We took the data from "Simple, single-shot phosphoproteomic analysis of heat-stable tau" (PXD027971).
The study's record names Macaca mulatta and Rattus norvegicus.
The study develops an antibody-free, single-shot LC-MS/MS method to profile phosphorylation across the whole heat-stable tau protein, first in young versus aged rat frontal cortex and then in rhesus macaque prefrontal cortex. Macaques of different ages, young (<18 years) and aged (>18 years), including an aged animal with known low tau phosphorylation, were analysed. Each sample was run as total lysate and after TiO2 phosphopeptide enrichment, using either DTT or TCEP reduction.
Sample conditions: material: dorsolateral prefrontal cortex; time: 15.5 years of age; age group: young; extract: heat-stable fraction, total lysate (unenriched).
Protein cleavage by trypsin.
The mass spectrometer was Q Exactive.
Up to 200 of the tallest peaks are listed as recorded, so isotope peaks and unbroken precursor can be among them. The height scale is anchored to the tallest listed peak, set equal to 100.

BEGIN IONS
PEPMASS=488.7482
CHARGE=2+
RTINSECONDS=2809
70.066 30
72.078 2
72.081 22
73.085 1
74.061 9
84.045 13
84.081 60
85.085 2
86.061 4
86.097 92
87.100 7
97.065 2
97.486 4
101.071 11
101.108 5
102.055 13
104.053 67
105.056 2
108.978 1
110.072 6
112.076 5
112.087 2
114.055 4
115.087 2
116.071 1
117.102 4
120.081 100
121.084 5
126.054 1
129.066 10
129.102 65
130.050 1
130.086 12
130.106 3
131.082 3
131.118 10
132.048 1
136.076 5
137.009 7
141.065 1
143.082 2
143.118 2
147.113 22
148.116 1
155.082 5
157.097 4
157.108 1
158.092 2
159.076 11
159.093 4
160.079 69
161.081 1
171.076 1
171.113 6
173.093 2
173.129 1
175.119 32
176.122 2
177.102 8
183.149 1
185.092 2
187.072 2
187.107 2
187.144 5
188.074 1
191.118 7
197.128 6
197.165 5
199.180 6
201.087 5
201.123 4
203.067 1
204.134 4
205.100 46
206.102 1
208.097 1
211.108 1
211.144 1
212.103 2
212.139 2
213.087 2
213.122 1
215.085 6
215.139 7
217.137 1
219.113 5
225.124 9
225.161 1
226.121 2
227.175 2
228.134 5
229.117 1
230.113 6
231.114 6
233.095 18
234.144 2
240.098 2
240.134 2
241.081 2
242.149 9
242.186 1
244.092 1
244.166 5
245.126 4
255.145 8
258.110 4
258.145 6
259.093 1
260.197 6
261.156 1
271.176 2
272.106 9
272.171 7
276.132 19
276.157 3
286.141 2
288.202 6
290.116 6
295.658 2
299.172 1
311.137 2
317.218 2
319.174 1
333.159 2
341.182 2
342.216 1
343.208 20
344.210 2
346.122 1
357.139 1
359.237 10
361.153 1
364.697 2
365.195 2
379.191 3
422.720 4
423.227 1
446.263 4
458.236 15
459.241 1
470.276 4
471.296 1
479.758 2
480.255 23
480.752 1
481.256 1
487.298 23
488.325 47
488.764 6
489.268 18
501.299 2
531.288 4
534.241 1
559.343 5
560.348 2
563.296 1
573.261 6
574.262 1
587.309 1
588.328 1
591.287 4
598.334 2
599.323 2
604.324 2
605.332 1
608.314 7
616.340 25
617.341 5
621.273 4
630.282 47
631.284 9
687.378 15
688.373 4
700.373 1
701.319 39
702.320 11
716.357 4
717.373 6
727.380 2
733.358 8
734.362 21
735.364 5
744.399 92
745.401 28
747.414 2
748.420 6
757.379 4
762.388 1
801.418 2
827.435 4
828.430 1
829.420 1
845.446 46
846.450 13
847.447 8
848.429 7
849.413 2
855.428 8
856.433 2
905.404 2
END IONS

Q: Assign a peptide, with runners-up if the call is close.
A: MTGAEQALR - near certain, 99%

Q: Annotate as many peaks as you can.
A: y1 at 175.119; y2 at 288.202; y3 at 359.237; y5 at 616.340; y6 at 687.378; y7 at 744.399; y8 at 845.446; y8(2+) at 423.227; b2 at 233.095; b3 at 290.116; b4 at 361.153; y1-H2O at 157.108; y1-NH3 at 158.092; y2-NH3 at 271.176; y3-NH3 at 342.216; y4-NH3 at 470.276; y5-H2O at 598.334; y8-H2O at 827.435; b2-H2O at 215.085; b3-H2O at 272.106; a2 at 205.100; a4 at 333.159; TGA-H2O internal at 212.103; TGA internal at 230.113; GAE-H2O internal at 240.098; GAE internal at 258.110; Imm-T at 74.061; Imm-E-H2O at 84.045; Imm-L/I at 86.097; Imm-Q at 101.071; Imm-E at 102.055; Imm-M at 104.053; Imm-R-NH3 at 112.087; Imm-L/I M+1 at 87.100; Imm-M M+1 at 105.056; y1 M+1 at 176.122; a2 M+1 at 206.102; y5 M+1 at 617.341; y7 M+1 at 745.401; y8 M+1 at 846.450; y8 M+2 at 847.447